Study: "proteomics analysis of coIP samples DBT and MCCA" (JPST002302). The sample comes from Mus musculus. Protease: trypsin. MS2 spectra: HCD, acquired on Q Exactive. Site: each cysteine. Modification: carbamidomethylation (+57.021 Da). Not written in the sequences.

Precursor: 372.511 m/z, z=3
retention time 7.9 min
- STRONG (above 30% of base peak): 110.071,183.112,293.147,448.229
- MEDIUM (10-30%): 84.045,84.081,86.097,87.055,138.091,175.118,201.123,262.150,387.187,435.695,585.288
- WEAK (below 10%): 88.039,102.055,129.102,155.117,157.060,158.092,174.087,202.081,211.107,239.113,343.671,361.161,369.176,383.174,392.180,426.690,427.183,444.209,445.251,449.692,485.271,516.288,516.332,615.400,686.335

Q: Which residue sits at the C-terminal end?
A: R, arginine.

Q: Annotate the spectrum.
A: 175.118: y1, 262.150: y2, 448.229: y3, 585.288: y4, 293.147: y4(2+), 686.335: y5, 343.671: y5(2+), 387.187: y6(2+), 444.209: y7(2+), 158.092: y1-17, 435.695: y7-17(2+), 211.107: b2-18, 102.055: a1, 201.123: a2, 174.087: int NS-28, 202.081: int NS, 239.113: int TH, 84.045: imm E-18, 87.055: imm N, 110.071: imm H

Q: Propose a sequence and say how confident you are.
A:
  EVNSTHWSR [high]

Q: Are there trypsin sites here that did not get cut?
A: No.

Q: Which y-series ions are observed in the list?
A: y1, y2, y3, y4, y5, y6 and y7.

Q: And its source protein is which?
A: Titin (Ttn, A2ASS6), residues 16731 to 16739.

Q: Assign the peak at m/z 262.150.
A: m/z 262.150 represents y2, namely the last 2 residues (SR), charge 1+.